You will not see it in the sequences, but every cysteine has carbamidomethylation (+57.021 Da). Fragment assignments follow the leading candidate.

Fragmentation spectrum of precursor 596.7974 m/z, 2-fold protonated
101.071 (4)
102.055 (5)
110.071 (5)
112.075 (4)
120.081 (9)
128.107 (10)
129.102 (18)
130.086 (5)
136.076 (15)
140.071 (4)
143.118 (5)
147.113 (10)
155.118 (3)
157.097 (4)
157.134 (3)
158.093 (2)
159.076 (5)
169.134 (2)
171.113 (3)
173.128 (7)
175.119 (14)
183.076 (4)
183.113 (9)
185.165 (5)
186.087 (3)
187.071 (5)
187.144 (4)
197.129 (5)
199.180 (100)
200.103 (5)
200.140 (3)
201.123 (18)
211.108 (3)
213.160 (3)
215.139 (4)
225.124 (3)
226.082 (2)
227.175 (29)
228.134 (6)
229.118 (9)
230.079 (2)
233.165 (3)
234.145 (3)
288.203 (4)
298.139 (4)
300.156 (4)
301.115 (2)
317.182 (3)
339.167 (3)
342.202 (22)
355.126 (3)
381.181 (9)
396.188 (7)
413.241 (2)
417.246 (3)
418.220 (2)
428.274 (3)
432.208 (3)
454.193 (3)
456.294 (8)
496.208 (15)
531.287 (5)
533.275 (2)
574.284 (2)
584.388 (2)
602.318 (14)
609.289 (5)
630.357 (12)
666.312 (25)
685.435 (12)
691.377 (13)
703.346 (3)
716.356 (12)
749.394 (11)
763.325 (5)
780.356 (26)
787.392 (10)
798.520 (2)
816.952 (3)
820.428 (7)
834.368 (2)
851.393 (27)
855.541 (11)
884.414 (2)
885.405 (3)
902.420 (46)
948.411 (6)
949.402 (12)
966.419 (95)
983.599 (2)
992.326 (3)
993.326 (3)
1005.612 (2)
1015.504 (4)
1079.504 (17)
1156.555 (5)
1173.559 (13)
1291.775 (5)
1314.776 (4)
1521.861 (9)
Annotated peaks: 147.113 y1; 234.145 y2; 381.181 y3; 496.208 y4; 609.289 y5; 666.312 y6; 780.356 y7; 851.393 y8; 966.419 y9; 1079.504 y10; 227.175 b2; 342.202 b3; 413.241 b4; 129.102 y1-H2O; 130.086 y1-NH3; 317.182 y3-CH4SO; 432.208 y4-CH4SO; 602.318 y6-CH4SO; 716.356 y7-CH4SO; 763.325 y7-NH3; 787.392 y8-CH4SO; 834.368 y8-NH3; 902.420 y9-CH4SO; 948.411 y9-H2O; 949.402 y9-NH3; 1015.504 y10-CH4SO; 199.180 a2; 143.118 int(GL-CO); 158.093 int(AN-CO); 159.076 int(DA-CO); 171.113 int(GL); 186.087 int(AN); 187.071 int(DA); 201.123 int(LD-CO); 229.118 int(LD); 300.156 int(LDA); 301.115 int(DAN)
Putative peptide: LLDANGLDM(ox)SK
Estimated probability: 99%
Other candidates: none
Modified residues: oxidation on M9 | Chemical formula: C49H85N13O19S | Calculated monoisotopic mass: 1191.5805 Da | Matched intensity: 64% | Bonds covered: 10 of 10 | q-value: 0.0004

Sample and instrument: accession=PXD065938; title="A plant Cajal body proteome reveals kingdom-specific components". The sample derives from Nicotiana benthamiana. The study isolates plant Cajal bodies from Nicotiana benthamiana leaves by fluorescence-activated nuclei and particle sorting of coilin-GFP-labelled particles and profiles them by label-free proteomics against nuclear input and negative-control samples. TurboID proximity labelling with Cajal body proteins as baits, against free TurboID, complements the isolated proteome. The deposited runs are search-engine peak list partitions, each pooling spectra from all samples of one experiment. Recorded for this sample: material: leaf nuclear fractions and isolated Cajal bodies; extract: fluorescence-activated sorted nuclei and particles, crosslink reversed; method: label-free, Orbitrap Exploris 480, top20 HCD; pooled peak list. Enzyme: trypsin. Peaks come from MaxQuant's processed lists, in which most multiply charged fragments are given as 1+.